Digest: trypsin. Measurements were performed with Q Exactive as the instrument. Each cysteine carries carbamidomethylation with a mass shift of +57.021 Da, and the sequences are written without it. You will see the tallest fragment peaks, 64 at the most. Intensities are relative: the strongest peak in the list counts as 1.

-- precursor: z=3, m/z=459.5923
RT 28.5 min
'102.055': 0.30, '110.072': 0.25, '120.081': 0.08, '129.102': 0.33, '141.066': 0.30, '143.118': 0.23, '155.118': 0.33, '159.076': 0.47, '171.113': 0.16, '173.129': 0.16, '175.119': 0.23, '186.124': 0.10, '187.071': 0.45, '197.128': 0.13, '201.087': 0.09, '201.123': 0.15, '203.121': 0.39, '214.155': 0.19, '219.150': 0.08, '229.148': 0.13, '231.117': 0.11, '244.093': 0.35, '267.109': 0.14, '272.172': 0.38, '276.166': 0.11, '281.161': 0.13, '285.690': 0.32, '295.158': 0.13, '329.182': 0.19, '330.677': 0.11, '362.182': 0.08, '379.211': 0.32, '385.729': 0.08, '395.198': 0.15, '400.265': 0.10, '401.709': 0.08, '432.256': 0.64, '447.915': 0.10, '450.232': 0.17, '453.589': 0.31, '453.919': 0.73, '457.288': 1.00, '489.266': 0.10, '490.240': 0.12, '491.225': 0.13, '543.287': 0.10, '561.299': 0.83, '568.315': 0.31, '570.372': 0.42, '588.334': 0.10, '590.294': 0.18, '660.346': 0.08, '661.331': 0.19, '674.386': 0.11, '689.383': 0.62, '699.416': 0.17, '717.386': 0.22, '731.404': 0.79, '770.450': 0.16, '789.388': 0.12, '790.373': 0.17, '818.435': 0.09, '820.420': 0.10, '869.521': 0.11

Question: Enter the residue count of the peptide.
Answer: 12 residues in total.

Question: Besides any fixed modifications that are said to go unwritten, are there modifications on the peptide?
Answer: The answer is no.

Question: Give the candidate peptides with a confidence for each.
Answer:
  QLHEVAELGKPR | 0.99

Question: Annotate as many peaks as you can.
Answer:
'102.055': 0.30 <immonium E>, '110.072': 0.25 <immonium H>, '120.081': 0.08 <unknown>, '129.102': 0.33 <unknown>, '141.066': 0.30 <unknown>, '143.118': 0.23 <internal VA-CO>, '155.118': 0.33 <unknown>, '159.076': 0.47 <unknown>, '171.113': 0.16 <internal VA>, '173.129': 0.16 <unknown>, '175.119': 0.23 <y1>, '186.124': 0.10 <internal GK>, '187.071': 0.45 <unknown>, '197.128': 0.13 <unknown>, '201.087': 0.09 <internal AE>, '201.123': 0.15 <unknown>, '203.121': 0.39 <unknown>, '214.155': 0.19 <a2>, '219.150': 0.08 <unknown>, '229.148': 0.13 <y4^2+>, '231.117': 0.11 <unknown>, '244.093': 0.35 <unknown>, '267.109': 0.14 <internal HE>, '272.172': 0.38 <y2>, '276.166': 0.11 <unknown>, '281.161': 0.13 <unknown>, '285.690': 0.32 <y5^2+>, '295.158': 0.13 <b5-H2O^2+>, '329.182': 0.19 <unknown>, '330.677': 0.11 <b6-H2O^2+>, '362.182': 0.08 <b3-NH3>, '379.211': 0.32 <b3>, '385.729': 0.08 <y7^2+>, '395.198': 0.15 <b7-H2O^2+>, '400.265': 0.10 <y3>, '401.709': 0.08 <unknown>, '432.256': 0.64 <unknown>, '447.915': 0.10 <unknown>, '450.232': 0.17 <unknown>, '453.589': 0.31 <parent-H2O^3+>, '453.919': 0.73 <parent-NH3^3+>, '457.288': 1.00 <y4>, '489.266': 0.10 <unknown>, '490.240': 0.12 <b4-H2O>, '491.225': 0.13 <b4-NH3>, '543.287': 0.10 <unknown>, '561.299': 0.83 <unknown>, '568.315': 0.31 <y10^2+>, '570.372': 0.42 <y5>, '588.334': 0.10 <unknown>, '590.294': 0.18 <b5-NH3>, '660.346': 0.08 <b6-H2O>, '661.331': 0.19 <b6-NH3>, '674.386': 0.11 <unknown>, '689.383': 0.62 <unknown>, '699.416': 0.17 <y6>, '717.386': 0.22 <unknown>, '731.404': 0.79 <unknown>, '770.450': 0.16 <y7>, '789.388': 0.12 <b7-H2O>, '790.373': 0.17 <b7-NH3>, '818.435': 0.09 <unknown>, '820.420': 0.10 <unknown>, '869.521': 0.11 <y8>
Apparently also in the isolation window: GEGLEGVTR/2 at m/z 459.24, with b2 187.071, b3 244.093, y2 276.166, y4 432.256, y5 561.299, y6 674.386, y7 731.404